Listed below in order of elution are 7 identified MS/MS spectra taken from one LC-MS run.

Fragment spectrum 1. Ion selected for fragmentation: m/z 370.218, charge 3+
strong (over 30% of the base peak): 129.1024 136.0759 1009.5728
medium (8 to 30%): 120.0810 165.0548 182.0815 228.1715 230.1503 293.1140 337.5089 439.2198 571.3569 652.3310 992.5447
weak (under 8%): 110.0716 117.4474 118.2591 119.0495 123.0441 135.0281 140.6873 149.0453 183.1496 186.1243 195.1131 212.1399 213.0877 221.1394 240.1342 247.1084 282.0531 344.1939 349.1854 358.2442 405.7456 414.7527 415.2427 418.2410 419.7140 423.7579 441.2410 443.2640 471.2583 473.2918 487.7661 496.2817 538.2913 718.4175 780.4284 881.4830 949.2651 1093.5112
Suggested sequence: VKTKNVKEY
Confidence in the match: firm
Share of listed intensity explained: 48%
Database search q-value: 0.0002
Ions assigned:
  136.0759 immonium Y
  182.0815 y1
  212.1399 int. KT-H2O
  228.1715 b2
  230.1503 int. KT
  293.1140 y2-H2O
  344.1939 int. TKN
  358.2442 int. KTK
  439.2198 y3
  441.2410 y7^2
  443.2640 int. TKNV
  471.2583 int. NVKE
  496.2817 y8-H2O^2
  538.2913 y4
  571.3569 b5
  652.3310 y5
  780.4284 y6
  881.4830 y7
  992.5447 y8-NH3
  1009.5728 y8

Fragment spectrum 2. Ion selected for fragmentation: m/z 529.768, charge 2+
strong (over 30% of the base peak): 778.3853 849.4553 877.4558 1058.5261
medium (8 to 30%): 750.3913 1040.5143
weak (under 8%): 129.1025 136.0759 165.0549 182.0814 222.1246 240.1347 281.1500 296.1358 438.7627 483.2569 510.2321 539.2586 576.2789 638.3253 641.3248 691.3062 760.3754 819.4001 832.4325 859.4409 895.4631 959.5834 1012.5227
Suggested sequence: (-17.03)-QKKDTGHVY
Confidence in the match: firm
Share of listed intensity explained: 89%
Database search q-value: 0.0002
Source protein: Serine/threonine-protein kinase 38 (STK38, Q15208)
Taxon: Homo sapiens
Ions assigned:
  136.0759 immonium Y
  182.0814 y1
  222.1246 b2-H2O
  240.1347 b2
  281.1500 y2
  296.1358 int. TGH
  483.2569 b4
  576.2789 y5
  641.3248 b6
  691.3062 y6
  750.3913 a7
  760.3754 b7-H2O
  778.3853 b7
  819.4001 y7
  849.4553 a8
  859.4409 b8-H2O
  877.4558 b8
  1058.5261 precursor

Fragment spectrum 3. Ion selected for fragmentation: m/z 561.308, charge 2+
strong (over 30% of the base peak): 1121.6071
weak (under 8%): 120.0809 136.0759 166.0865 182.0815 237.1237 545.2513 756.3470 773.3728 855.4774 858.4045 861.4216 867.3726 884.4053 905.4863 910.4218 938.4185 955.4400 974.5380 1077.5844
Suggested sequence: AQERLTRTF
Confidence in the match: good
Share of listed intensity explained: 74%
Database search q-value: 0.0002
Source protein: Filamin-C (FLNC, Q14315)
Taxon: Homo sapiens
Ions assigned:
  120.0809 immonium F
  166.0865 y1
  855.4774 b7
  905.4863 y7-NH3
  1121.6071 precursor
Probable co-eluting peptide: MQREPNQAF, charge 2, m/z 560.76; its peaks: y2 237.1237, b4 545.2513, b6 756.3470, y7 861.4216, b7 884.4053, b8 955.4400

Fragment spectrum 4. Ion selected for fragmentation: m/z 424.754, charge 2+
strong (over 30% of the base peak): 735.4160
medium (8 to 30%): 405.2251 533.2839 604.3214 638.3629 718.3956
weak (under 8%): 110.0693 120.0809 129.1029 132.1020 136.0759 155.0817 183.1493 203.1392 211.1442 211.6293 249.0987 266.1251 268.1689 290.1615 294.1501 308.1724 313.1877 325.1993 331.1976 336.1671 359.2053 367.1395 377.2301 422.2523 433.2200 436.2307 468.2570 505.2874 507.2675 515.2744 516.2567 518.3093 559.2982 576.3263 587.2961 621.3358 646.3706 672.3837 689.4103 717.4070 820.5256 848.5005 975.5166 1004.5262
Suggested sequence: LPGLHQAL
Confidence in the match: firm
Share of listed intensity explained: 83%
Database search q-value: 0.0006
Source protein: Apolipoprotein B receptor (APOBR, Q0VD83)
Taxon: Homo sapiens
Ions assigned:
  110.0693 immonium H
  132.1020 y1
  155.0817 int. PG
  183.1493 a2
  203.1392 y2
  211.1442 b2
  266.1251 int. HQ
  268.1689 b3
  308.1724 int. GLH
  313.1877 y3-H2O
  331.1976 y3
  359.2053 b7^2
  405.2251 int. PGLH
  436.2307 int. GLHQ
  468.2570 y4
  518.3093 b5
  533.2839 int. PGLHQ
  604.3214 int. PGLHQA
  621.3358 y6-NH3
  638.3629 y6
  646.3706 b6
  689.4103 a7
  717.4070 b7
  718.3956 y7-NH3
  735.4160 y7
  848.5005 precursor

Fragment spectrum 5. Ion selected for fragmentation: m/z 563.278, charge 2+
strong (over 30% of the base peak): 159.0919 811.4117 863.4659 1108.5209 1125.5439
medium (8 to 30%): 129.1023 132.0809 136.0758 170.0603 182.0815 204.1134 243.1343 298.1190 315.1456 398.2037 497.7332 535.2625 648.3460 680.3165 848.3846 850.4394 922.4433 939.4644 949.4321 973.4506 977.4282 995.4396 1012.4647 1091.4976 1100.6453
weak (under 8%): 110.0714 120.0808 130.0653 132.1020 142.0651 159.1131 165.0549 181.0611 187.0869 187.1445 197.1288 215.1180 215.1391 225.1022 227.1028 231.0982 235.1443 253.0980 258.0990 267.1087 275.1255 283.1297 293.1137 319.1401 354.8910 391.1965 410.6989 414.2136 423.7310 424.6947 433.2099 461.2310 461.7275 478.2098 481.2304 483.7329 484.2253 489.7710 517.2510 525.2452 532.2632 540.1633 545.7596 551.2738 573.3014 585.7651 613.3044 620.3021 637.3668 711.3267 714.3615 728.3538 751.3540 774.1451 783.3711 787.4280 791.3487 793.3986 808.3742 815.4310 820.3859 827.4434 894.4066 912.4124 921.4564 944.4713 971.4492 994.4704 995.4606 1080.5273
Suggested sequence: WQYLHHEL
Confidence in the match: firm
Share of listed intensity explained: 47%
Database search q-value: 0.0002
Source protein: Nesprin-2 (SYNE2, Q8WXH0)
Taxon: Homo sapiens
Ions assigned:
  110.0714 immonium H
  132.1020 y1
  136.0758 immonium Y
  159.0919 immonium W
  243.1343 y2-H2O
  298.1190 b2-NH3
  315.1456 b2
  398.2037 y3
  414.2136 int. YLH
  424.6947 b6-NH3^2
  433.2099 b6^2
  461.2310 y7-H2O^2
  461.7275 y7-NH3^2
  478.2098 b3
  497.7332 b7^2
  517.2510 y4-H2O
  535.2625 y4
  551.2738 int. YLHH
  648.3460 y5
  711.3267 b5-NH3
  728.3538 b5
  793.3986 y6-H2O
  811.4117 y6
  848.3846 b6-NH3
  921.4564 y7-H2O
  922.4433 y7-NH3
  939.4644 y7
  977.4282 b7-NH3
  1125.5439 precursor

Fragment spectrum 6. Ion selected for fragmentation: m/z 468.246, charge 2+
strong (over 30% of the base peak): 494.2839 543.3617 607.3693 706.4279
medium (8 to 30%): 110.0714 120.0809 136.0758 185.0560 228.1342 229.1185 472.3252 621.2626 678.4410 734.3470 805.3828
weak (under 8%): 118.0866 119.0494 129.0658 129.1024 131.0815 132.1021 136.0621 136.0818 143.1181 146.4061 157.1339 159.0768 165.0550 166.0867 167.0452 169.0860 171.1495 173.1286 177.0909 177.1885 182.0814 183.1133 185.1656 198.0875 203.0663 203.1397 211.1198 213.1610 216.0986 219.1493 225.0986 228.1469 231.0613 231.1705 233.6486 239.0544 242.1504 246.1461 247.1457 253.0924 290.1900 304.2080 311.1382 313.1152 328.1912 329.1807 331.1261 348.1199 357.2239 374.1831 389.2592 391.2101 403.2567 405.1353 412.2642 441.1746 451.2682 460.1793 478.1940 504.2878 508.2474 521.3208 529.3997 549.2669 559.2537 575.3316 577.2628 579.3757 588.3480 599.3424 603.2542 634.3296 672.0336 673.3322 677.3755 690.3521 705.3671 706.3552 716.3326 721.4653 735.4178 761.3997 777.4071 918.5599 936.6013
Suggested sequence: GTDGFVINL
Confidence in the match: good
Share of listed intensity explained: 12%
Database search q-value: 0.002
Source protein: Galectin-2 (LGALS2, P05162)
Taxon: Homo sapiens
Ions assigned:
  120.0809 immonium F
  131.0815 a2
  132.1021 y1
  159.0768 b2
  228.1342 y2-H2O
  229.1185 y2-NH3
  246.1461 y2
  313.1152 b4-H2O
  331.1261 b4
  460.1793 b5-H2O
  478.1940 b5
  549.2669 a6
  559.2537 b6-H2O
  577.2628 b6
  690.3521 b7

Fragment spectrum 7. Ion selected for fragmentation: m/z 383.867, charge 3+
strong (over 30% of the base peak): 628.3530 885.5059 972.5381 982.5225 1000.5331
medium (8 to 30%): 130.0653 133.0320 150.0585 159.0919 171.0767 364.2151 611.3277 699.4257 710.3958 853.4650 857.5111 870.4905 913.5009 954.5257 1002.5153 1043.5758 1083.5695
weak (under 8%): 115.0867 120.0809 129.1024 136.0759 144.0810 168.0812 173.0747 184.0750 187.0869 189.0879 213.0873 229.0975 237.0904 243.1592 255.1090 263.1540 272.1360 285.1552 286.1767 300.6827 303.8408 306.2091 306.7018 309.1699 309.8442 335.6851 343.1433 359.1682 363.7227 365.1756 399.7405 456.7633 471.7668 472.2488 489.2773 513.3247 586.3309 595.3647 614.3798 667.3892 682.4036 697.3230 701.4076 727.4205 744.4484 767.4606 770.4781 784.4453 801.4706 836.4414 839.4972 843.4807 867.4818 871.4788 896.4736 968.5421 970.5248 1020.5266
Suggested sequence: DRSLRVWSM
Confidence in the match: firm
Share of listed intensity explained: 57%
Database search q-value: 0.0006
Source protein: E3 ubiquitin-protein ligase TRAF7 (TRAF7, Q6Q0C0)
Taxon: Homo sapiens
Ions assigned:
  150.0585 y1
  159.0919 immonium W
  237.0904 y2
  255.1090 b2-NH3
  272.1360 b2
  359.1682 b3
  364.2151 b6^2
  472.2488 b4
  513.3247 int. RSLR
  611.3277 b5-NH3
  628.3530 b5
  699.4257 a6
  710.3958 b6-NH3
  727.4205 b6
  885.5059 a7
  896.4736 b7-NH3
  913.5009 b7
  972.5381 a8
  982.5225 b8-H2O
  1000.5331 b8

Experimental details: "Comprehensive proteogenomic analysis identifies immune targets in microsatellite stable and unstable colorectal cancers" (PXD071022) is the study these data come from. In terms of species, the sample is from Homo sapiens. Experimental condition: material: primary tumor tissue (colon); clinical group: colorectal adenocarcinoma; extract: HLA class I peptides (W6/32 immunoprecipitation). No protease was added before measurement. Acquisition instrument: Orbitrap Ascend.